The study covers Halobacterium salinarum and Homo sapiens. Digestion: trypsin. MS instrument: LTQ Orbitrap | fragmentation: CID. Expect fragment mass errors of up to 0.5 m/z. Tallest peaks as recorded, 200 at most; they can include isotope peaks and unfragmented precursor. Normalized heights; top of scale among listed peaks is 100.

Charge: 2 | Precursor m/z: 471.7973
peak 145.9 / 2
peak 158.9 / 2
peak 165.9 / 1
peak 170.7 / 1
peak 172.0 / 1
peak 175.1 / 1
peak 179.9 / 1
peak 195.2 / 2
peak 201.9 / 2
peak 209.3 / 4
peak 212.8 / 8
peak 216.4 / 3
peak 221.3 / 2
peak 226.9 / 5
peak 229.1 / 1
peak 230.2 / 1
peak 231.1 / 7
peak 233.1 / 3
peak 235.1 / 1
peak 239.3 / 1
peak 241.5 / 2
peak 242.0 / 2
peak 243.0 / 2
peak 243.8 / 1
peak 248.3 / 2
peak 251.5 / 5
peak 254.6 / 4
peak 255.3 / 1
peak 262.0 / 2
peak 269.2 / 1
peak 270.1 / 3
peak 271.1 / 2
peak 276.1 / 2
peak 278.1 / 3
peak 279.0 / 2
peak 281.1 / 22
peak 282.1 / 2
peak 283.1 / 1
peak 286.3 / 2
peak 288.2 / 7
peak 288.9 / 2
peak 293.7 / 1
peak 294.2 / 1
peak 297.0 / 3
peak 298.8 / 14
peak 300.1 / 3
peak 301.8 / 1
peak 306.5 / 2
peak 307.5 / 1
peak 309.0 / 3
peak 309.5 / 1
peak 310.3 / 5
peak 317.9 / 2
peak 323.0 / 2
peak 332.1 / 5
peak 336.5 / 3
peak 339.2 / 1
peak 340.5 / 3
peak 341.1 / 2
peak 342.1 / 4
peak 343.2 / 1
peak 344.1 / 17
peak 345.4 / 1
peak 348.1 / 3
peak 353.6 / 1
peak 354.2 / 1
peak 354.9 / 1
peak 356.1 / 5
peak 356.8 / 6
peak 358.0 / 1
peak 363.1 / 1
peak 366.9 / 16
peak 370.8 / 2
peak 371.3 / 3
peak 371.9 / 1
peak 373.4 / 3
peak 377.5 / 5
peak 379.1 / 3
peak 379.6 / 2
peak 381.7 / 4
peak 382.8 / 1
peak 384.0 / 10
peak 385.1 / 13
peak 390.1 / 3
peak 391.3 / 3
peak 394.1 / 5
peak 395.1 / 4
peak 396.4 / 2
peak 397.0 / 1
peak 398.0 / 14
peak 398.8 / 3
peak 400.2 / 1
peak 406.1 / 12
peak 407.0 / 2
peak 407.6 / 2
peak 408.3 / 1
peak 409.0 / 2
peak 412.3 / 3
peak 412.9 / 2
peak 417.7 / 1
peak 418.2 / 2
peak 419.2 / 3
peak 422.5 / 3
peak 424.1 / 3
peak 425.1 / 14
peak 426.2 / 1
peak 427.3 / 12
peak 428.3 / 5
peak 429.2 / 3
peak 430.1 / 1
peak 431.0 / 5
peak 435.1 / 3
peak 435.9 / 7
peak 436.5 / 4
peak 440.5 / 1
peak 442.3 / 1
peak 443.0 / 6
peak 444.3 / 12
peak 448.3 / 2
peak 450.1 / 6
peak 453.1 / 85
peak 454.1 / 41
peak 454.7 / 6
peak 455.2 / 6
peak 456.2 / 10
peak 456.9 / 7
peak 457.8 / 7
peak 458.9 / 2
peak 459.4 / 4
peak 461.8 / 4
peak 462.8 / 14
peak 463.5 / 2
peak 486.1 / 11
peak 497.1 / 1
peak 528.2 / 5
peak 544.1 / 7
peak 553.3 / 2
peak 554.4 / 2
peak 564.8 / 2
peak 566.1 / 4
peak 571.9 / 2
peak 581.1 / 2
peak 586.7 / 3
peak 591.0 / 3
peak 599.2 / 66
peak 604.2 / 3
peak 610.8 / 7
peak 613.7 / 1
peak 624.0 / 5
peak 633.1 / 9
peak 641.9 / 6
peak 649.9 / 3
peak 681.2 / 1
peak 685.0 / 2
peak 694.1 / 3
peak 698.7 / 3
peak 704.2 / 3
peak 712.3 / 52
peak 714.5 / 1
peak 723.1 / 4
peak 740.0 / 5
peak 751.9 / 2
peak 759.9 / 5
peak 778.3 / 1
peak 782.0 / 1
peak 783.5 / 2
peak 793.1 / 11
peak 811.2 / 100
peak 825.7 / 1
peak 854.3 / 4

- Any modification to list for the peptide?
  Modifications to report: none.

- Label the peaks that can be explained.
  231.1 y2 | 344.1 y3 | 486.1 b5 | 599.2 b6 | 712.3 b7 | 811.2 b8 | 462.8 prec-H2O^2

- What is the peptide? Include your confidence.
  VSLADLIVL (confidence 0.95)

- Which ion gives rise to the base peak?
  The ion b8 gives the peak at m/z 811.2; it corresponds to the first 8 residues (VSLADLIV), charge 1+.

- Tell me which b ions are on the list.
  b5, b6, b7 and b8.